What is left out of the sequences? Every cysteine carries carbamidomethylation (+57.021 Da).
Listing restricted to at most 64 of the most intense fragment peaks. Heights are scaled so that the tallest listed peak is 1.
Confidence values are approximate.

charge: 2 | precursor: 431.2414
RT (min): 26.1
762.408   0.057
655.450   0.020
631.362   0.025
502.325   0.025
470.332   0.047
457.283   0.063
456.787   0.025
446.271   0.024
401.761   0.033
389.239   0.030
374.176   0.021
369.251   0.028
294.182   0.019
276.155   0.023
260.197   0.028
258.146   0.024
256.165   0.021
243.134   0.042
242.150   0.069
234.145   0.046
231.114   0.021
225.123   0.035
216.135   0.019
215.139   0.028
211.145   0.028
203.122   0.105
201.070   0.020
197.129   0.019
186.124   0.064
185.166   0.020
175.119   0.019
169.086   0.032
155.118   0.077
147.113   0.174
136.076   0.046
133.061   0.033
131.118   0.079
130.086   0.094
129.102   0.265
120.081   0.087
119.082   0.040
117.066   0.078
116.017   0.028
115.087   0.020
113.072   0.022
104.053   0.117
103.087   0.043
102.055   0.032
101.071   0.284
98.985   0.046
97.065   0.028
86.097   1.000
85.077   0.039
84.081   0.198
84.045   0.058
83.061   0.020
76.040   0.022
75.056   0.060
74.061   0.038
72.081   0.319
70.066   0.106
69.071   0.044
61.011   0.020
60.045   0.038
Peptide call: VMELLEK, probability 99%
Theoretical neutral mass: 860.4677 Da
Precursor mass error: +0.6 ppm
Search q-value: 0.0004
Organism: Anaerostipes caccae
Measured neutral mass: 860.468 Da
Annotation: 147.113 = y1, 276.155 = y2, 389.239 = y3, 502.325 = y4, 631.362 = y5, 762.408 = y6, 231.114 = b2, 129.102 = y1-H2O, 130.086 = y1-NH3, 258.146 = y2-H2O, 203.122 = a2, 215.139 = EL-CO internal, 225.123 = EL-H2O internal, 243.134 = EL internal, 374.176 = MEL internal, 72.081 = V immonium, 84.045 = E-H2O immonium, 84.081 = K-NH3 immonium, 86.097 = L/I immonium, 102.055 = E immonium, 104.053 = M immonium

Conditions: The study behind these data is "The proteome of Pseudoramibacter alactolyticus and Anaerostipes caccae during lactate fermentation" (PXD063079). Species listed for the study: Anaerostipes caccae and Pseudoramibacter alactolyticus. Sample details: material: cells; time: mid-exponential phase. Protease for the digest: trypsin. Fragmentation by HCD; spectra measured on Q Exactive.